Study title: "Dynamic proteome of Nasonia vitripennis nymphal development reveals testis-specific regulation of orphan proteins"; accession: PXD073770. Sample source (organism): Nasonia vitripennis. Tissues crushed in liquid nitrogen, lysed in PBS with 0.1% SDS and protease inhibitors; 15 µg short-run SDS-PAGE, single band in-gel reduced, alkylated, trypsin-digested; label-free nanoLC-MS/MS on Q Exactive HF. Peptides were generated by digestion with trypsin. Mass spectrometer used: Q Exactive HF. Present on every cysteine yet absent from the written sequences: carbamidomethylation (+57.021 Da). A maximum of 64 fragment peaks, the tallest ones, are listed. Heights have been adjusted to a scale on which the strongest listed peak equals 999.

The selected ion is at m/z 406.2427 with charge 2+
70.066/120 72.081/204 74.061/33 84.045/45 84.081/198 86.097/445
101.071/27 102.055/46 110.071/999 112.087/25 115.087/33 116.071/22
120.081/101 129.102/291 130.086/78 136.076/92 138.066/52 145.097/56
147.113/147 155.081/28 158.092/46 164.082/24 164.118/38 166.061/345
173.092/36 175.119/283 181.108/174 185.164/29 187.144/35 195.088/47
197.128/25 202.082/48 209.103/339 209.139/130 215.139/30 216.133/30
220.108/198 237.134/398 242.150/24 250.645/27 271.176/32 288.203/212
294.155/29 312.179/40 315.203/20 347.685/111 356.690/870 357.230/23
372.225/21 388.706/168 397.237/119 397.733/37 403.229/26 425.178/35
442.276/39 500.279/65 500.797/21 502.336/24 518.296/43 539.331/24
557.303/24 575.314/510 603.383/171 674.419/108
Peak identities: {"T immonium": 74.061, "L/I immonium": 86.097, "H immonium": 110.071, "R-NH3 immonium": 112.087, "y1-NH3": 158.092, "y1": 175.119, "a2": 181.108, "b2": 209.103, "y2-NH3": 271.176, "y2": 288.203, "y3-NH3": 372.225, "parent-H2O++": 397.237, "parent-NH3++": 397.733, "y4": 502.336, "y5": 603.383, "y6": 674.419}
Top candidate: HATLTIR [almost certain]
PTMs: none | Calculated monoisotopic mass: 810.4712 Da | Precursor mass error: -0.4 ppm | Matched intensity: 38% | Bond coverage: 5 of 6 | Order not shown by the fragments: L4-T5